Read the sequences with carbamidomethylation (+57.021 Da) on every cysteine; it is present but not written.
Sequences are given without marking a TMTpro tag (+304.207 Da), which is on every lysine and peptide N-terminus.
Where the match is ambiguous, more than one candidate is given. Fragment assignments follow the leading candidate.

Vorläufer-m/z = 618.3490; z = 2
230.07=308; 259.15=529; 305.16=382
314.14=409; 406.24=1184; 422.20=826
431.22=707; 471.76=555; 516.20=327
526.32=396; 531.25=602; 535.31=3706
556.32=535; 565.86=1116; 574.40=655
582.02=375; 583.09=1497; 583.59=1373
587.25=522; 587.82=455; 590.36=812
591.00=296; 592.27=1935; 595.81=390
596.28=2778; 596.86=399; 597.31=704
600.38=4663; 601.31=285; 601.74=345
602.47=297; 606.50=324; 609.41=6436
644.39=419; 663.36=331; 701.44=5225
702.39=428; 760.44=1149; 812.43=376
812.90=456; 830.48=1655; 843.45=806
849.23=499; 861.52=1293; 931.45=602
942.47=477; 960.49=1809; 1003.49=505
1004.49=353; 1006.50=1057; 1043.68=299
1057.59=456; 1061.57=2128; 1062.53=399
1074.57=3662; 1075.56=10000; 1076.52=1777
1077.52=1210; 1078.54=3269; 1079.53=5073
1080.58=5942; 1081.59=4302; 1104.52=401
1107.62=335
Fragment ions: y6 (644.39), y7 (701.44), y8 (830.48), b1 (406.24), b2 (535.31), b3 (592.27), b5 (760.44), b6 (861.52), b7 (960.49), b8 (1061.57), y2-NH3 (259.15), y8-H2O (812.43), b3-H2O (574.40), b6-H2O (843.45), b7-H2O (942.47), b8-H2O (1043.68), precursor-H2O^2+ (609.41), y7 M+1 (702.39), b8 M+1 (1062.53)
Candidate: TEGPATVTR, 99%
Modified residues: only the fixed ones; Molecular formula: C46[13C]7H91N13[15N]2O18; Theoretical neutral mass: 1234.6842 Da; Share of listed intensity explained: 33%; Backbone bonds with an ion: 7 of 8; From protein: Transcriptional regulator, ArsR family (KY5_0481c, A0A291Q1A0); Protein positions: 47-55; Protein's organism: Streptomyces formicae; Precursor neutral mass: 1234.683 Da

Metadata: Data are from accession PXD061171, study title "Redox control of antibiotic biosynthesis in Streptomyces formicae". Species of origin: Streptomyces formicae. Recorded for this sample: material: whole-cell biomass; medium: SFM agar; time: 5 days growth. The protease here was trypsin. Spectra were recorded on Orbitrap Eclipse using CID fragmentation. Fragment masses are of low resolution, good to about 0.5 m/z.